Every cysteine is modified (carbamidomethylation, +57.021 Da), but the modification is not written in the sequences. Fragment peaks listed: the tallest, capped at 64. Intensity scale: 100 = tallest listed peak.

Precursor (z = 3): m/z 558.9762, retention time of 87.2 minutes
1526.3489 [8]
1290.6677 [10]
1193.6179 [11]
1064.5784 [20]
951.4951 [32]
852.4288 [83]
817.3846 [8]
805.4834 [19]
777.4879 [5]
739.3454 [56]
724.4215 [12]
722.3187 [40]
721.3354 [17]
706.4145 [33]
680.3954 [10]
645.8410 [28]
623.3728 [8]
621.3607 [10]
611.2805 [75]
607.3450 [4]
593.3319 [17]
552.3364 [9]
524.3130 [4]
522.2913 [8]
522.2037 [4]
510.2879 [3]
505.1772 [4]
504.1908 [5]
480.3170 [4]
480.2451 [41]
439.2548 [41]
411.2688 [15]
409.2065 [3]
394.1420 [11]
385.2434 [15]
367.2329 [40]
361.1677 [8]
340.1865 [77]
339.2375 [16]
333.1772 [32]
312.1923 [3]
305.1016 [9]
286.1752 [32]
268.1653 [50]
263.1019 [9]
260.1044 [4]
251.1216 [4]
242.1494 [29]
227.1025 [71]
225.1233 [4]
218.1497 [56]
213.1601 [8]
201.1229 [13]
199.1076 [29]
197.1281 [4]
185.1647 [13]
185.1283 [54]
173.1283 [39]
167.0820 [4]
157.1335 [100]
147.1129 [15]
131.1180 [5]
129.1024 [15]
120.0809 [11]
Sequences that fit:
* ALTVPELVLQMFDAK | 99%
Modified residues: none
Chemical formula: C77H127N17O22S
Calculated monoisotopic mass: 1673.9062 Da
Error: +0.3 ppm
Explained intensity: 88%
Backbone bonds with an ion: 13 of 14
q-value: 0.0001
Organism: Psylliodes chrysocephalus
Precursor neutral mass: 1673.907 Da
Order not shown by the fragments: A1-L2
Peak identities: 157.13 = a2, 852.43 = y7, 340.19 = int. PEL, 611.28 = y5, 227.10 = int. PE, 218.15 = y2, 739.35 = y6, 185.13 = b2, 268.17 = b3-H2O, 480.25 = y4, 439.25 = int. VPEL, 367.23 = b4-H2O, 722.32 = y6-NH3, 706.41 = b7-H2O, 333.18 = y3, 286.18 = b3, 951.50 = y8, 242.15 = int. LQ, 199.11 = int. PE-CO, 645.84 = y11 2+, 1064.58 = y9, 805.48 = b8-H2O, 721.34 = y6-H2O, 593.33 = b6-H2O, 129.10 = y1-H2O, 147.11 = y1, 385.24 = b4, 201.12 = y2-NH3, 185.16 = int. LV-CO, 724.42 = b7, 1193.62 = y10, 394.14 = int. MFD, 120.08 = imm. F, 1290.67 = y11, 680.40 = int. PELVLQ, 552.34 = int. PELVL, 263.10 = int. FD, 213.16 = int. LV, 361.17 = y6-H2O 2+, 197.13 = int. VP, 260.10 = int. QM, 522.20 = int. QMFD

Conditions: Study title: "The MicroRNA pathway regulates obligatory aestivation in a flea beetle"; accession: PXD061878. The sample was prepared from Psylliodes chrysocephalus. Conditions of this sample: material: whole body, adult females (pool of 4). The protein sample was treated with trypsin for digestion. Setup: Q Exactive, HCD.